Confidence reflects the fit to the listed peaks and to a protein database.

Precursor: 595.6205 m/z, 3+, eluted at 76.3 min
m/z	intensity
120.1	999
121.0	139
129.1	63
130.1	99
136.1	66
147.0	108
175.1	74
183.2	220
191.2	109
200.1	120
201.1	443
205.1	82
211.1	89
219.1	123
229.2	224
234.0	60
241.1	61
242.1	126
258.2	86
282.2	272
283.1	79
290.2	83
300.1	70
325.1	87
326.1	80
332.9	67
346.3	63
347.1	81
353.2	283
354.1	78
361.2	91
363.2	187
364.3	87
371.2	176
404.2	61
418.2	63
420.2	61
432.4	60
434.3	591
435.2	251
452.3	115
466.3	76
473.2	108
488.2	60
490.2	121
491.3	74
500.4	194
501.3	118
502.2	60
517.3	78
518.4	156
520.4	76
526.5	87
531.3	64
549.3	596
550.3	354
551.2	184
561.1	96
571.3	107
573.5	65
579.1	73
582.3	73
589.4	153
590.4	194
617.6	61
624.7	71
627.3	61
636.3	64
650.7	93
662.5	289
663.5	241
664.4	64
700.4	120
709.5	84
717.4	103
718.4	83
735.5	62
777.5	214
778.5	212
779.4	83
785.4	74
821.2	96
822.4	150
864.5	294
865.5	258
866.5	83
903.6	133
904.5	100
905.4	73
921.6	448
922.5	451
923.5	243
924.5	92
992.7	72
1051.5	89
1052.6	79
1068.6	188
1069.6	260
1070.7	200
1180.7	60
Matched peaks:
y3	363.2
y4	434.3
y5	549.3
y6	662.5
y7	777.5
y10	1068.6
b2	229.2
b3	300.1
b4	371.2
b5	518.4
b6	589.4
y3-NH3	346.3
y5-H2O	531.3
b3-H2O	282.2
b4-H2O	353.2
b7-NH3	700.4
a2	201.1
y8 or b8	864.5
b9-H2O or y9-H2O	903.6
y9 or b9	921.6
imm F	120.1
b4-H2O isotope	354.1
Proposed sequence: EVAAFAQFGSDLDASTR
Confidence in the match: very high, 99%
Modifications: none; Molecular formula: C77H117N21O28; Precursor mass error: +1.1 ppm; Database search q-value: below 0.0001; Source protein: ATP synthase subunit alpha (TGME49_204400, S8F8X7); Observed mass: 1783.840 Da; Stretches of unproven order: E1-V2, F8-S10, S15-R17

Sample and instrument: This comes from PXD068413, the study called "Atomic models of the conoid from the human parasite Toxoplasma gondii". The sample was sourced from Toxoplasma gondii. The enzyme used for digestion was trypsin. Note that the instrument was Orbitrap Eclipse. Low-resolution MS/MS; allow 0.5 m/z on fragment masses.